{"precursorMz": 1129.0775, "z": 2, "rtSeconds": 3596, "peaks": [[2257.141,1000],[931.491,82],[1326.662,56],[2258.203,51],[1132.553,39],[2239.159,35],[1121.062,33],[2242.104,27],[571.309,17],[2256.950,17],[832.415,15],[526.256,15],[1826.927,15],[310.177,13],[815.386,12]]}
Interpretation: TPITGTFNVPADAFVSLTDYK - highly likely, 90%
Modified residues: none
Theoretical neutral mass: 2256.1314 Da
Explained intensity: 84%
Bond coverage: 5 of 20
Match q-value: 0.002
Source protein: T9SS C-terminal target domain-containing protein (D1632_17425, A0A3M7L956)
Location: 1368-1388
Precursor neutral mass: 2256.140 Da
Peak assignments:
* 2257.141 = parent
* 931.491 = b9
* 1326.662 = y12
* 571.309 = b6
* 832.415 = b8
* 526.256 = y4
* 310.177 = y2

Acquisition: Taxon: Chryseobacterium nematophagum. The sample: material: culture supernatant (secreted proteins); genotype: wild type; time: overnight culture; extract: TCA precipitation. Protease for the digest: trypsin. Instrument of acquisition: timsTOF HT.